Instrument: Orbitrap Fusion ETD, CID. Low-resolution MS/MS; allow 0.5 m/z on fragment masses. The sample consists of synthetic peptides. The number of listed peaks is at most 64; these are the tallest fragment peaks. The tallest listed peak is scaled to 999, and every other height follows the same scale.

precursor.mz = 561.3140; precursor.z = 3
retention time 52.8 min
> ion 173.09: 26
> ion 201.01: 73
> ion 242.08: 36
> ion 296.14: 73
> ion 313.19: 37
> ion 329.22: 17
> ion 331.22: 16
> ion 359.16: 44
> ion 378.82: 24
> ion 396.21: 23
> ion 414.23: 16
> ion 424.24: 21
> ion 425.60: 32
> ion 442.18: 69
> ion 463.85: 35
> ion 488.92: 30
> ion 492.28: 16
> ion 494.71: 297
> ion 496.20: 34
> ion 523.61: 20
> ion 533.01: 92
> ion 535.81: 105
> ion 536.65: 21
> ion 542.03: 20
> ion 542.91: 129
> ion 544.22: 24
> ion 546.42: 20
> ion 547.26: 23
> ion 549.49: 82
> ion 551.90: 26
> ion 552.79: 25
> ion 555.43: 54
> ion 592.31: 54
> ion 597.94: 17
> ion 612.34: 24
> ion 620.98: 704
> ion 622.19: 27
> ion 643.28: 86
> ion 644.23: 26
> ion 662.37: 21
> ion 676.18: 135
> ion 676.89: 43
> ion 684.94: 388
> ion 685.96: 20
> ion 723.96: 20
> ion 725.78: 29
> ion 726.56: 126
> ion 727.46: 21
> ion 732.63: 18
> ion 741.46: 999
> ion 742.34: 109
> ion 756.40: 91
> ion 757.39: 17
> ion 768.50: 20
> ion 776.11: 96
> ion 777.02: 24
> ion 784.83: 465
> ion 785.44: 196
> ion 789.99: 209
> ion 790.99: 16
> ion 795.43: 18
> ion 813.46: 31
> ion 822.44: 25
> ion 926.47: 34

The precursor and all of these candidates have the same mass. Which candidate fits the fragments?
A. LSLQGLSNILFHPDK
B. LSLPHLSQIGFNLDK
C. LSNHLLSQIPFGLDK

Answer: A

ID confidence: 0.99
Ions assigned: y3 at 359.16 | y4 at 496.20 | y5 at 643.28 | y6 at 756.40 | y9^2+ at 535.81 | y10^2+ at 592.31 | y11^2+ at 620.98 | y12^2+ at 684.94 | y13^2+ at 741.46 | y13^3+ at 494.71 | y14^2+ at 784.83 | b2 at 201.01 | b4 at 442.18 | b6 at 612.34 | b8 at 813.46 | b9 at 926.47 | b9^2+ at 463.85 | b12^2+ at 662.37 | b14^2+ at 768.50 | y14-H2O^2+ at 776.11 | b3-H2O at 296.14 | b4-H2O at 424.24 | a2 at 173.09 | y5 iso1 at 644.23 | y6 iso1 at 757.39